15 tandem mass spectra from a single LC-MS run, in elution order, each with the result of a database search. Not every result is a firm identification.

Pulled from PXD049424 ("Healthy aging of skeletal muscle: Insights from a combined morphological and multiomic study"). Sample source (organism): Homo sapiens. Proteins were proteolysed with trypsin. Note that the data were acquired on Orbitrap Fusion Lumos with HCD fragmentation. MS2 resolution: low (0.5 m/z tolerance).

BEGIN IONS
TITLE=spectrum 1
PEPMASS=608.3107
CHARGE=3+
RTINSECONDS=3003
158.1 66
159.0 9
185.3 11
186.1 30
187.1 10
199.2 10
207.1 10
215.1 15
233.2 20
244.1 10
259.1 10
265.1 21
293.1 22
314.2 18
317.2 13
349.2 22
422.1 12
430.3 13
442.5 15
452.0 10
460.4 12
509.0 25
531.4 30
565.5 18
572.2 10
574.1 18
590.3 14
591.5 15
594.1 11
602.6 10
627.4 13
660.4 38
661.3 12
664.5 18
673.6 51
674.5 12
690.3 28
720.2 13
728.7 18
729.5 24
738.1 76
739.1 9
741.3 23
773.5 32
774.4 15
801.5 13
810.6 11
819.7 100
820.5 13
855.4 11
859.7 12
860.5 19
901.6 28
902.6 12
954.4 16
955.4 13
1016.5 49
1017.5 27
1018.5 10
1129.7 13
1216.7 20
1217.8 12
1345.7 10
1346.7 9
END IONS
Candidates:
1) NAYEESLDQLETLK[Methyl]R	60%
2) NAYEESLDQLETLKR[Methyl]	25%
The site of the modification is ambiguous.
Fragment ions (top candidate):
- a2, 158.1
- b2, 186.1
- y2, 317.2
- b3, 349.2
- y3, 430.3
- y8^2, 509.0
- y4, 531.4
- y9^2, 565.5
- prec-18^3, 602.6
- y5, 660.4
- y5 M+1, 661.3
- y11-18^2, 664.5
- y11^2, 673.6
- y12^2, 738.1
- y6, 773.5
- y6 M+1, 774.4
- y13-18^2, 810.6
- y13^2, 819.7
- y7, 901.6
- y7 M+1, 902.6
- y8, 1016.5
- y8 M+1, 1017.5
- y9, 1129.7
- y10, 1216.7
- y10 M+1, 1217.8
- y11, 1345.7
- y11 M+1, 1346.7

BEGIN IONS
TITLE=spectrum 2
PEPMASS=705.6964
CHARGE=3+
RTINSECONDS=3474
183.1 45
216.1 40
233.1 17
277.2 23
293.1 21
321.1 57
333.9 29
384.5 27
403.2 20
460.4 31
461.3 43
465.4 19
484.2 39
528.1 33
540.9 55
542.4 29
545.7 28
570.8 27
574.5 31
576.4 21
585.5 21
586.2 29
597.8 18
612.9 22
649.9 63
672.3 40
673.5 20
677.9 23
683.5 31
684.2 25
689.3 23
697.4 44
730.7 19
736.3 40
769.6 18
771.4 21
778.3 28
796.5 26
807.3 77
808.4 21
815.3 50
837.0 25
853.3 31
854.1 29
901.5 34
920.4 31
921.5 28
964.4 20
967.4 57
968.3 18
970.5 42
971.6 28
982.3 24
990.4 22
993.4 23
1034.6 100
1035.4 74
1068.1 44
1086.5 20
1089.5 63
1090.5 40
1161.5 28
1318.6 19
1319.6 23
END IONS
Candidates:
1) LNKDDPIGNINLAM[Oxidation]EIAEK isolated at M+1	85%
Modifications: oxidation on M14 | Matched intensity: 36%
Fragment ions:
- y4, 460.4
- b9^2, 484.2
- b10^2, 540.9
- y10^2, 574.5
- b5, 586.2
- b11^2, 597.8
- b6, 683.5
- y6, 736.3
- b7-18, 778.3
- b7, 796.5
- y7, 807.3
- y7 M+1, 808.4
- b8, 853.3
- y8, 920.4
- b9, 967.4
- b9 M+1, 968.3
- y9, 1034.6
- y9 M+1, 1035.4
- y12, 1318.6

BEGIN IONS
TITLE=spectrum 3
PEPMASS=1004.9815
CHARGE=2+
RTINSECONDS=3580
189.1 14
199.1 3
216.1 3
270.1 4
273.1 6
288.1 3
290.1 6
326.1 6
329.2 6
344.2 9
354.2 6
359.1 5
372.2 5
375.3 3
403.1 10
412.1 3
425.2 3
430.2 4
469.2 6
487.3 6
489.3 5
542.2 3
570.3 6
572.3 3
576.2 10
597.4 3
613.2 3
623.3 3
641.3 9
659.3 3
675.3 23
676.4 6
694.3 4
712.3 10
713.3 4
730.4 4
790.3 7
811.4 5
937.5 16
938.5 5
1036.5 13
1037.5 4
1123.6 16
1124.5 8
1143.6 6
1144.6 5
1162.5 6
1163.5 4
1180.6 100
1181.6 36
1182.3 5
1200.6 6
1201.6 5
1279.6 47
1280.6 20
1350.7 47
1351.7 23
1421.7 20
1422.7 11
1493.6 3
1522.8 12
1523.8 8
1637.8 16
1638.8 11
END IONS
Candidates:
1) GTGGVDTAAVGSVFDVSNADR[Methyl]	85%
2) GTGGVDTAAVGSVFDVSNAD[Methyl]R	5%
The site of the modification is ambiguous.
Modifications: methylation on R21 | Matched intensity: 84% | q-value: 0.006
Fragment ions (top candidate):
- y1, 189.1
- b3-17, 199.1
- b3, 216.1
- b4, 273.1
- a5, 344.2
- b5-18, 354.2
- b5, 372.2
- y3, 375.3
- b6-18, 469.2
- b6, 487.3
- y4, 489.3
- b7-18, 570.3
- y5, 576.2
- b8-18, 641.3
- b8, 659.3
- y6, 675.3
- y6 M+1, 676.4
- b9-18, 712.3
- b9, 730.4
- y7, 790.3
- b10-18, 811.4
- y8, 937.5
- y8 M+1, 938.5
- y9, 1036.5
- y9 M+1, 1037.5
- y10, 1123.6
- y10 M+1, 1124.5
- y11-18, 1162.5
- y11, 1180.6
- y11 M+1, 1181.6
- y12, 1279.6
- y12 M+1, 1280.6
- y13, 1350.7
- y13 M+1, 1351.7
- y14, 1421.7
- y14 M+1, 1422.7
- y15, 1522.8
- y15 M+1, 1523.8
- y16, 1637.8
- y16 M+1, 1638.8

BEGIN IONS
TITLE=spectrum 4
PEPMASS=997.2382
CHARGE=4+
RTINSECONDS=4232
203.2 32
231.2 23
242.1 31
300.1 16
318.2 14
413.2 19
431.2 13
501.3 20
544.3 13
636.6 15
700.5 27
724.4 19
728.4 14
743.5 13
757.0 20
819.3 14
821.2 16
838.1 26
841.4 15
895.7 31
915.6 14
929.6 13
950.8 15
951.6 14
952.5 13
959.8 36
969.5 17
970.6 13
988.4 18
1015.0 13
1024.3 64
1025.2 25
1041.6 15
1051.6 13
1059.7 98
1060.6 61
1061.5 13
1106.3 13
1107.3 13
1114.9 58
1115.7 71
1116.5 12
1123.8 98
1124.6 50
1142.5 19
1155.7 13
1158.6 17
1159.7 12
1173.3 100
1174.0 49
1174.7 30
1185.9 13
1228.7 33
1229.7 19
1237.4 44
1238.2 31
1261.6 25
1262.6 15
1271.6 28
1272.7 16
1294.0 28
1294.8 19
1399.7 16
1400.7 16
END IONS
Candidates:
1) MVSLLQEKNDLQLQVQAEQDN[Deamidated]LADAEERC[Carbamidomethyl]DQLIK	35%
2) MVSLLQEKNDLQLQVQAEQ[Deamidated]DNLADAEERC[Carbamidomethyl]DQLIK	25%
3) MVSLLQEKNDLQLQ[Deamidated]VQAEQDNLADAEERC[Carbamidomethyl]DQLIK	10%
4) MVSLLQEKNDLQLQVQ[Deamidated]AEQDNLADAEERC[Carbamidomethyl]DQLIK	10%
The site of the modification is ambiguous.
Fragment ions (top candidate):
- a2, 203.2
- b2, 231.2
- y2-18, 242.1
- b3-18, 300.1
- b3, 318.2
- b4-18, 413.2
- b4, 431.2
- y4, 501.3
- b5, 544.3
- b11^2, 636.6
- b12^2, 700.5
- y12^2, 724.4
- b13^2, 757.0
- b14^2, 821.2
- b8, 929.6
- y17^2, 1024.3
- y18^2, 1059.7
- y19^2, 1123.8
- b10, 1158.6
- b10 M+1, 1159.7
- y20^2, 1173.3
- y21-18^2, 1228.7
- y21^2, 1237.4
- y10, 1261.6
- y10 M+1, 1262.6
- b11, 1271.6
- b11 M+1, 1272.7
- y22^2, 1294.0
- b12, 1399.7
- b12 M+1, 1400.7

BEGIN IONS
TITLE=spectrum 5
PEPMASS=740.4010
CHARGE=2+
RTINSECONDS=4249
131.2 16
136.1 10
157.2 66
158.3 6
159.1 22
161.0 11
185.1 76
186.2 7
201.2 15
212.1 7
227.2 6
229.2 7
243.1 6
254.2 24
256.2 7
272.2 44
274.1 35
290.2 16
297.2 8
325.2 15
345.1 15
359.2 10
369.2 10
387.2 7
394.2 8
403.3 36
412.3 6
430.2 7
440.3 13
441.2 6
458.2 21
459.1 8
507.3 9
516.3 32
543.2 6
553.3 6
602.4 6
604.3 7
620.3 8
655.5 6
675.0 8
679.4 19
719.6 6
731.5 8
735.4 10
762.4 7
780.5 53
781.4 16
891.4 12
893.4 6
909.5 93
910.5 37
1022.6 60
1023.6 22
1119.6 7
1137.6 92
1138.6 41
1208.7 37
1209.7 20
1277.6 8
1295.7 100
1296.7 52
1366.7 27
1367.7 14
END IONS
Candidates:
1) LASADIETYLLE[Methyl]K	65%
2) LASADIETYLLEK[Methyl]	25%
The site of the modification is ambiguous.
Fragment ions (top candidate):
- immonium Y, 136.1
- a2, 157.2
- b2, 185.1
- b3-18, 254.2
- b3, 272.2
- y2, 290.2
- b4-18, 325.2
- y3, 403.3
- a5, 430.2
- b5-18, 440.3
- b5, 458.2
- b5 M+1, 459.1
- y4, 516.3
- a6, 543.2
- b6-18, 553.3
- y12-18^2, 675.0
- y5, 679.4
- prec-18^2, 731.5
- y6-18, 762.4
- y6, 780.5
- y6 M+1, 781.4
- y7-18, 891.4
- y7, 909.5
- y7 M+1, 910.5
- y8, 1022.6
- y8 M+1, 1023.6
- y9-18, 1119.6
- y9, 1137.6
- y9 M+1, 1138.6
- y10, 1208.7
- y10 M+1, 1209.7
- y11-18, 1277.6
- y11, 1295.7
- y11 M+1, 1296.7
- y12, 1366.7
- y12 M+1, 1367.7

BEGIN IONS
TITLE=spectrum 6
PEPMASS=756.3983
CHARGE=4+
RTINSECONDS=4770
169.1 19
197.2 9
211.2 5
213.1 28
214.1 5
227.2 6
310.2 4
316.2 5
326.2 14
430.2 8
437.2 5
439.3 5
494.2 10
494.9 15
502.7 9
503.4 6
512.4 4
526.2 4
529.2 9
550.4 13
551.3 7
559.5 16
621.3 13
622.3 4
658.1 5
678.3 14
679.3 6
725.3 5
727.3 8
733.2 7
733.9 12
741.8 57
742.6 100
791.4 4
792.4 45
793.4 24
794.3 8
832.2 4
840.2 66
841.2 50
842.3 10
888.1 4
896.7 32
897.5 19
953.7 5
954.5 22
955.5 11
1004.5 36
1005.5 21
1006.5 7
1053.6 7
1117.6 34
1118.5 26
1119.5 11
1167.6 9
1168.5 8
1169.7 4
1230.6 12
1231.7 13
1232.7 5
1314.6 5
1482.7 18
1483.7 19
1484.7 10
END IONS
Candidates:
1) HIADLAGN[Deamidated]PDLILPVPAFNVINGGSHAGNK	30%
2) HIADLAGNPDLILPVPAFNVINGGSHAGNK isolated at M+1	20%
3) HIADLAGNPDLILPVPAFN[Deamidated]VINGGSHAGNK	10%
Fragment ions (top candidate):
- b4, 437.2
- b10^2, 503.4
- y5, 526.2
- b5, 550.4
- b6, 621.3
- b6 M+1, 622.3
- b7, 678.3
- b7 M+1, 679.3
- y8, 727.3
- y15^2, 741.8
- y16^2, 791.4
- y17^2, 840.2
- y18^2, 896.7
- y10, 954.5
- y10 M+1, 955.5
- y11, 1053.6
- y12, 1167.6
- y12 M+1, 1168.5
- b12, 1231.7
- b12 M+1, 1232.7
- y13, 1314.6
- y15, 1482.7
- y15 M+1, 1483.7

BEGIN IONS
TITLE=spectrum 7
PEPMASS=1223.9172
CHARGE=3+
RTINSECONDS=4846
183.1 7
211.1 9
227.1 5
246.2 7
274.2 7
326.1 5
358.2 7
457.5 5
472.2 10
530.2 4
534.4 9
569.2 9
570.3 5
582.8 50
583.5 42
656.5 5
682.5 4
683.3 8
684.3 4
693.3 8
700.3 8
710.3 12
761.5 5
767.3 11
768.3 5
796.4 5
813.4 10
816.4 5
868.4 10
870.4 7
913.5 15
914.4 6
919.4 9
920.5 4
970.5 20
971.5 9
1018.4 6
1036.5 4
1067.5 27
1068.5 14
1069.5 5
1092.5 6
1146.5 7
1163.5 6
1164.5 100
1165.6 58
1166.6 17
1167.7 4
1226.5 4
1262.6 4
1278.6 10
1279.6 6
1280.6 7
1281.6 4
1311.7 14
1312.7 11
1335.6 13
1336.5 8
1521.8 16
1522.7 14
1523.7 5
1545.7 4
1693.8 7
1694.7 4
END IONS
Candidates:
1) AMAINAAGIGPPSEPSDPEVAGDPIFPPGPPSC[Carbamidomethyl]PEVK isolated at M+1	55%
Fragment ions:
- y2, 246.2
- b3, 274.2
- y3-17, 358.2
- y4, 472.2
- y10^2, 534.4
- y11^2, 582.8
- y12^2, 656.5
- b8-17, 683.3
- b8-17 M+1, 684.3
- b8, 700.3
- y14^2, 761.5
- b9-17, 796.4
- b9, 813.4
- y7, 816.4
- b10, 870.4
- y8, 913.5
- y8 M+1, 914.4
- y9, 970.5
- y9 M+1, 971.5
- y10, 1067.5
- y10 M+1, 1068.5
- y11, 1164.5
- y11 M+1, 1165.6
- b14-18, 1262.6
- b14, 1280.6
- b14 M+1, 1281.6
- y12, 1311.7
- y12 M+1, 1312.7
- y14, 1521.8
- y14 M+1, 1522.7
- y16, 1693.8
- y16 M+1, 1694.7

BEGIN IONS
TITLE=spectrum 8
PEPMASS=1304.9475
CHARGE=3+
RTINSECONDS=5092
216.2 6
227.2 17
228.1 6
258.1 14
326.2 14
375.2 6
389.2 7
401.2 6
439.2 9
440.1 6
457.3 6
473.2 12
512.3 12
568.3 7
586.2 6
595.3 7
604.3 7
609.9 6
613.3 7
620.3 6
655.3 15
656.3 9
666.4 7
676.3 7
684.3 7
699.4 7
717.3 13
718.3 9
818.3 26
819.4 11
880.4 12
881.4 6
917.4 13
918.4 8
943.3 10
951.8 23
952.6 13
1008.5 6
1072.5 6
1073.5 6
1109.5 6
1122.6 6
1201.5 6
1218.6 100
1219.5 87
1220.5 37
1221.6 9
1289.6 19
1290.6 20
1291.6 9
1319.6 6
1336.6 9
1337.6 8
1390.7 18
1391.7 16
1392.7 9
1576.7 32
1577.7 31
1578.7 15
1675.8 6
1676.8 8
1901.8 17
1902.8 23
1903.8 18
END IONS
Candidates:
1) SQQEMLYQTQ[Deamidated]VTAFVQEPKVGETAPGFVYSEYEK	35%
2) SQQEMLYQTQVTAFVQEPKVGETAPGFVYSEYEK isolated at M+1	30%
3) SQQEMLYQTQVTAFVQ[Deamidated]EPKVGETAPGFVYSEYEK	25%
A deamidated peptide is hard to tell from a heavier isotope of the unmodified one.
Fragment ions (top candidate):
- b2, 216.2
- y2-18, 258.1
- b3-18, 326.2
- y3, 439.2
- b4, 473.2
- y4, 568.3
- b5-18, 586.2
- b5, 604.3
- y10^2, 609.9
- y5, 655.3
- b6-18, 699.4
- b6, 717.3
- y6, 818.3
- y6 M+1, 819.4
- b7, 880.4
- b7 M+1, 881.4
- y7, 917.4
- y7 M+1, 918.4
- b8, 1008.5
- b9, 1109.5
- y10-17, 1201.5
- y10, 1218.6
- y10 M+1, 1219.5
- y11, 1289.6
- b11-18, 1319.6
- y12, 1390.7
- y12 M+1, 1391.7
- y14, 1576.7
- y14 M+1, 1577.7
- y15, 1675.8

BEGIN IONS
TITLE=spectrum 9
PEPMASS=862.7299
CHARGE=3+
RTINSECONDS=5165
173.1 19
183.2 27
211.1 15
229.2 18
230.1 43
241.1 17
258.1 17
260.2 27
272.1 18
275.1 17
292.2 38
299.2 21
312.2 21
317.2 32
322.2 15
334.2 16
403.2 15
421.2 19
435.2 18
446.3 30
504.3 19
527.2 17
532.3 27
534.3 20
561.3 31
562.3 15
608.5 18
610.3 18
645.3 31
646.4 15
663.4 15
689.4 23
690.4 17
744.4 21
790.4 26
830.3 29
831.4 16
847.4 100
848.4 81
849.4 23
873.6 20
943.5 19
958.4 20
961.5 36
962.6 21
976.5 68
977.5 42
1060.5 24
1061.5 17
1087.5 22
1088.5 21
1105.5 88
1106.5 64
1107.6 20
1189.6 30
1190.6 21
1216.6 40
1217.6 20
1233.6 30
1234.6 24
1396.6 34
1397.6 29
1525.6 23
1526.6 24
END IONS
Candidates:
1) DGGSPITGYLVEYQEEGTQDWIK isolated at M+1	55%
2) DGGSPITGYLVEYQ[Deamidated]EEGTQDWIK	30%
Fragment ions (top candidate):
- b2, 173.1
- b3, 230.1
- y2, 260.2
- b4-18, 299.2
- b4, 317.2
- y3, 446.3
- b6, 527.2
- y4, 561.3
- y4 M+1, 562.3
- b7-18, 610.3
- y5, 689.4
- y6, 790.4
- b9-18 or y7-17, 830.3
- y7, 847.4
- b10-18, 943.5
- y8-18, 958.4
- b10, 961.5
- b10 M+1, 962.6
- y8, 976.5
- y8 M+1, 977.5
- b11, 1060.5
- b11 M+1, 1061.5
- y9-18, 1087.5
- y9, 1105.5
- y9 M+1, 1106.5
- b12, 1189.6
- b12 M+1, 1190.6
- y10-17, 1216.6
- y10-17 M+1, 1217.6
- y10, 1233.6
- y10 M+1, 1234.6
- y11, 1396.6
- y11 M+1, 1397.6
- y12, 1525.6
- y12 M+1, 1526.6

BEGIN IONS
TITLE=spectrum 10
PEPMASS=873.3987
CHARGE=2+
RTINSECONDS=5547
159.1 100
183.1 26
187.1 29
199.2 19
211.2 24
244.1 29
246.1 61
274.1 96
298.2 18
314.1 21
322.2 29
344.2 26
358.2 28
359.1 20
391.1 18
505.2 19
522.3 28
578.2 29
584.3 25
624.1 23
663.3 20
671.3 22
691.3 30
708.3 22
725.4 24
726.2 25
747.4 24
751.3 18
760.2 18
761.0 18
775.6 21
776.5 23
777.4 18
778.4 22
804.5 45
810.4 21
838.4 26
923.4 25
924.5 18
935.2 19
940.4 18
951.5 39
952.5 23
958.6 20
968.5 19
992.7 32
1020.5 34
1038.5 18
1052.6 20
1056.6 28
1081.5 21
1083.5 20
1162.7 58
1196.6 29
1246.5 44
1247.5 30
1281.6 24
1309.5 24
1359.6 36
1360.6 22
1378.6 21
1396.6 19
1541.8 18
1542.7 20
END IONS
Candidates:
1) LISWYDNEFGYS[Dehydrated]NR	85%
Modifications: dehydration on S12 | Matched intensity: 24% | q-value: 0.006
Fragment ions:
- immonium W, 159.1
- a2, 199.2
- b3, 314.1
- y3, 358.2
- y5, 578.2
- y10^2, 624.1
- b5, 663.3
- y6, 725.4
- b6-18 or y12^2, 760.2
- b6, 778.4
- y8, 968.5
- y9, 1083.5
- y10, 1246.5
- y10 M+1, 1247.5

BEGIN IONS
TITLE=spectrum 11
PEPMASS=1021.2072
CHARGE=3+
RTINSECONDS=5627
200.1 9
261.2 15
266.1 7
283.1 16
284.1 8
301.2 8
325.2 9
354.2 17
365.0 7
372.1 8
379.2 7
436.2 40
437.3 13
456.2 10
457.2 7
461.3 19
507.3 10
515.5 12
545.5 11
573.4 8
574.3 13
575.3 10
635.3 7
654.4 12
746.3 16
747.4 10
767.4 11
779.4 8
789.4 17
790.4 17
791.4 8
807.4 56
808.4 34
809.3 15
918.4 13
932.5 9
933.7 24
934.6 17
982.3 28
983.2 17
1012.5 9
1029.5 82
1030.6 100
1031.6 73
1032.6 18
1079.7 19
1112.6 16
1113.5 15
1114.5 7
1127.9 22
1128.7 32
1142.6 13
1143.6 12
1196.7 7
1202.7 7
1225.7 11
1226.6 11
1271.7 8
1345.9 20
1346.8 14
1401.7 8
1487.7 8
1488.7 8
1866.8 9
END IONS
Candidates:
1) AQTAPPLQPPPPPPALSEELPWGDLSLNK isolated at M+1	85%
Modifications: none | Matched intensity: 52%
Fragment ions:
- b2, 200.1
- y2, 261.2
- b3-18, 283.1
- b3, 301.2
- b4-18, 354.2
- b4, 372.1
- y4, 461.3
- y9^2, 515.5
- y5, 574.3
- y7, 746.3
- y7 M+1, 747.4
- a8, 779.4
- b8-18, 789.4
- b8, 807.4
- b8 M+1, 808.4
- y8, 932.5
- y17^2, 933.7
- y18^2, 982.3
- y9-17, 1012.5
- y9, 1029.5
- y19^2, 1030.6
- y21^2, 1127.9
- y10, 1142.6
- y10 M+1, 1143.6
- y11, 1271.7
- y13, 1487.7
- y13 M+1, 1488.7

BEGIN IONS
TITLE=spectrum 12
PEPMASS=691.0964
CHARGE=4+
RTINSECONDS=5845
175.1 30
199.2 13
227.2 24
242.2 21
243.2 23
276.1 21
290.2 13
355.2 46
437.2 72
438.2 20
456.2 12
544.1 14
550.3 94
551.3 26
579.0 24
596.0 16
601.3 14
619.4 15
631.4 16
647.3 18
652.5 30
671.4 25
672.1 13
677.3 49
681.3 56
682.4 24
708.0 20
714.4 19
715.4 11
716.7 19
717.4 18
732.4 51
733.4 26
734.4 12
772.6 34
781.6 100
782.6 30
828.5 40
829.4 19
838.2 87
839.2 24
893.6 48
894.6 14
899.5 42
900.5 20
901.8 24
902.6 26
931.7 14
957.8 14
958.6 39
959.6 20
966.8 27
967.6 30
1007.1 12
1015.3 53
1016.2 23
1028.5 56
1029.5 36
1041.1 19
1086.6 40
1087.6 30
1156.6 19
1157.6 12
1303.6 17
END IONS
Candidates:
1) IKIEFTPEQ[Deamidated]IEEFKEAFMLFDR	80%
2) IKIEFTPEQIEEFKEAFMLFDR isolated at M+1	5%
A deamidated peptide is hard to tell from a heavier isotope of the unmodified one.
Fragment ions (top candidate):
- y1, 175.1
- b2, 242.2
- y2, 290.2
- b3, 355.2
- y3, 437.2
- y3 M+1, 438.2
- y4, 550.3
- y4 M+1, 551.3
- y9^2 or b14^3, 579.0
- b5, 631.4
- y10^2, 652.5
- y16^3, 677.3
- y5, 681.3
- y5 M+1, 682.4
- y11-18^2, 708.0
- b6-18, 714.4
- b6, 732.4
- b6 M+1, 733.4
- y12^2, 781.6
- y6, 828.5
- y13^2, 838.2
- y7, 899.5
- y7 M+1, 900.5
- y14^2, 902.6
- b8, 958.6
- b8 M+1, 959.6
- b16^2, 967.6
- y16^2, 1015.3
- y8, 1028.5
- y8 M+1, 1029.5
- b17^2, 1041.1
- y9, 1156.6
- y9 M+1, 1157.6
- y10, 1303.6

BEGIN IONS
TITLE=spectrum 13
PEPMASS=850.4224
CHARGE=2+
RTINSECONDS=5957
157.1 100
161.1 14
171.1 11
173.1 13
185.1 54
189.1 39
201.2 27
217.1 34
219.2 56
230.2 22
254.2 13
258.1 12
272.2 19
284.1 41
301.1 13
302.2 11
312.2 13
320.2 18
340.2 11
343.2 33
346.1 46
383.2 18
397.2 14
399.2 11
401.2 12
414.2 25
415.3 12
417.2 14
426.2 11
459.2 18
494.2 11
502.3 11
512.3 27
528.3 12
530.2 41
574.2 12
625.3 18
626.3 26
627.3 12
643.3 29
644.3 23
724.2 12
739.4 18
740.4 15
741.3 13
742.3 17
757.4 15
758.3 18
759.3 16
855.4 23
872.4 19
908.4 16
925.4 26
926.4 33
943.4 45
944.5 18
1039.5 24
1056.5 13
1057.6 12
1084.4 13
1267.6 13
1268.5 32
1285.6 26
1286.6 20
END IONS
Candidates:
1) AISEELDNALNDIT[Dehydrated]SL	35%
2) AISEELDNALND[Dehydrated]ITSL	25%
The site of the modification is ambiguous.
Fragment ions (top candidate):
- a2, 157.1
- b2, 185.1
- y2, 219.2
- b3-18, 254.2
- b3, 272.2
- y3-18, 284.1
- y3, 302.2
- b4-18, 383.2
- b4, 401.2
- y4, 415.3
- a5, 502.3
- b5-18 or y5-18, 512.3
- b5 or y5, 530.2
- b6-18, 625.3
- b6, 643.3
- y6, 644.3
- y7, 757.4
- b7, 758.3
- b8-17, 855.4
- b8, 872.4
- b9-17, 926.4
- b9, 943.4
- b9 M+1, 944.5
- b10-17 or y10-18, 1039.5
- b10, 1056.5
- y10, 1057.6
- b12-18, 1267.6
- b12, 1285.6
- b12 M+1, 1286.6

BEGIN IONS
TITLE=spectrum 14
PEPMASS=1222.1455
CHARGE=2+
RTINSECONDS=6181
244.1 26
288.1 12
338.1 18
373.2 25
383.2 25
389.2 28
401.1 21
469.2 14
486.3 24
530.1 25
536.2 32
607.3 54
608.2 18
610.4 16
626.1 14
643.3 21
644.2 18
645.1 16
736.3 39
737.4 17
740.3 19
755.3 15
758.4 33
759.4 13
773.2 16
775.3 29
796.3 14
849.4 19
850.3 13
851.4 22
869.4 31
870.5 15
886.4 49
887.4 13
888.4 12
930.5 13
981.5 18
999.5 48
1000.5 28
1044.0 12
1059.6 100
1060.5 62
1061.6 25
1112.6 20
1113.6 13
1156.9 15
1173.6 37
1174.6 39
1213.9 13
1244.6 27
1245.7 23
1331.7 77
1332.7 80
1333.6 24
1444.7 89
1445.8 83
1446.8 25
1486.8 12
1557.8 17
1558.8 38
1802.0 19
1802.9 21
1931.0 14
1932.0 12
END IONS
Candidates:
1) IQ[Deamidated]GTLEDQIISANPLLEAFGNAK	95%
Modifications: deamidation on Q2 | Matched intensity: 69% | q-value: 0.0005
Fragment ions:
- a4, 373.2
- b4-18, 383.2
- y4, 389.2
- b4, 401.1
- a5, 486.3
- y5, 536.2
- y6, 607.3
- y6 M+1, 608.2
- b6, 643.3
- y7, 736.3
- y7 M+1, 737.4
- b7-18, 740.3
- b7, 758.4
- b7 M+1, 759.4
- y8, 849.4
- y8 M+1, 850.3
- b8-17, 869.4
- b8-17 M+1, 870.5
- b8, 886.4
- b8 M+1, 887.4
- b9-18, 981.5
- b9, 999.5
- b9 M+1, 1000.5
- y10, 1059.6
- y10 M+1, 1060.5
- b10, 1112.6
- b10 M+1, 1113.6
- y11, 1173.6
- y12, 1244.6
- y12 M+1, 1245.7
- y13, 1331.7
- y13 M+1, 1332.7
- y14, 1444.7
- y14 M+1, 1445.8
- y15, 1557.8

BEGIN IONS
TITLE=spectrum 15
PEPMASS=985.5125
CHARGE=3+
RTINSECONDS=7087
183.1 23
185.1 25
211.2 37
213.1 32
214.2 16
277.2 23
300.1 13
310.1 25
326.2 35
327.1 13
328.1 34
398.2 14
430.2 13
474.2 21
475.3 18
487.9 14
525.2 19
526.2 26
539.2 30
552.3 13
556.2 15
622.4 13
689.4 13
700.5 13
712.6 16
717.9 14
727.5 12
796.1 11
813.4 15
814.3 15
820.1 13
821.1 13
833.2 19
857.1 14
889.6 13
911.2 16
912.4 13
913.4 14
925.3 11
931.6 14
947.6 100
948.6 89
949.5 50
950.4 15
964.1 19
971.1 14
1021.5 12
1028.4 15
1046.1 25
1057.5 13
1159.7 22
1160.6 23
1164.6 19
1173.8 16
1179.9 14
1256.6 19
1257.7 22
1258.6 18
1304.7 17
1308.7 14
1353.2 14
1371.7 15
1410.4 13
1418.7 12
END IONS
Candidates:
1) VLLSICSLLCDPNPDDPLVPDIAQIYK	90%
Modifications: none | Matched intensity: 28% | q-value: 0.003
Fragment ions:
- a2, 185.1
- b2, 213.1
- y2, 310.1
- b3, 326.2
- y8^2, 474.2
- b5, 526.2
- y5, 622.4
- y8, 947.6
- y10, 1159.7
- b11, 1160.6
- y11, 1256.6
- b12 or b24-18^2, 1257.7